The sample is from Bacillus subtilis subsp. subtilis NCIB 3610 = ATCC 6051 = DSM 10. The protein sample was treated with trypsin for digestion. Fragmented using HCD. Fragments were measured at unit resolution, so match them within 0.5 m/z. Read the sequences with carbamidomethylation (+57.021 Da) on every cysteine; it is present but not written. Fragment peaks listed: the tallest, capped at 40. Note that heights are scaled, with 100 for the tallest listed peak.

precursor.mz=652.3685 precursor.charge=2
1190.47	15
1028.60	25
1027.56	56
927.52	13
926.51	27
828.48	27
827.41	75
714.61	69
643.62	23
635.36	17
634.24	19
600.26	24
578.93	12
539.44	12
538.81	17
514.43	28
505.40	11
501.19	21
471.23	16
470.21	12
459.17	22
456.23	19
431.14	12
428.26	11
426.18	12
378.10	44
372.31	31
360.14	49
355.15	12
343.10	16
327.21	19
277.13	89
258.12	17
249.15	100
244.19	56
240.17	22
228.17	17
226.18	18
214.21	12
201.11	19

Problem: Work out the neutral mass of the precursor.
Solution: Using (m/z − 1.00728) × 2, the mass is 1302.722 Da.

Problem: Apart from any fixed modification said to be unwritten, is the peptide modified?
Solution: None.

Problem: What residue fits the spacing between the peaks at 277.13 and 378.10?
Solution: They sit 100.97 apart, and that matches threonine (T) (residue mass 101.05).

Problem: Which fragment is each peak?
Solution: y_2 +PK = 244.19; y_3 +K = 372.31; y_4 +E = 501.19; y_5 +V = 600.26; y_6 +N = 714.61; y_7 +L = 827.41; y_8 +V = 926.51; y_9 +T = 1027.56; y_9^2+ = 514.43; y_10^2+ +E = 578.93; b_2 +FE = 277.13; b_3 +T = 378.10; y_2-H2O = 226.18; y_3-NH3 = 355.15; y_9-H2O^2+ = 505.40; b_3-H2O = 360.14; b_4-H2O = 459.17; a_2 = 249.15; parent-H2O^2+ = 643.62; y_7 iso1 = 828.48; y_8 iso1 = 927.52; y_9 iso1 = 1028.60

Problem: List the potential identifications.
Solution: FETVLNVEKPK, 0.99

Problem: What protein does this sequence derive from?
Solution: Glucose-6-phosphate isomerase (pgi, P80860), residues 325 to 335.

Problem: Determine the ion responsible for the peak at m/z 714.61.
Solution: m/z 714.61 represents y_6, namely the last 6 residues (NVEKPK), charge 1+.

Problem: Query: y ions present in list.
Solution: y2, y3, y4, y5, y6, y7, y8, y9 and y10.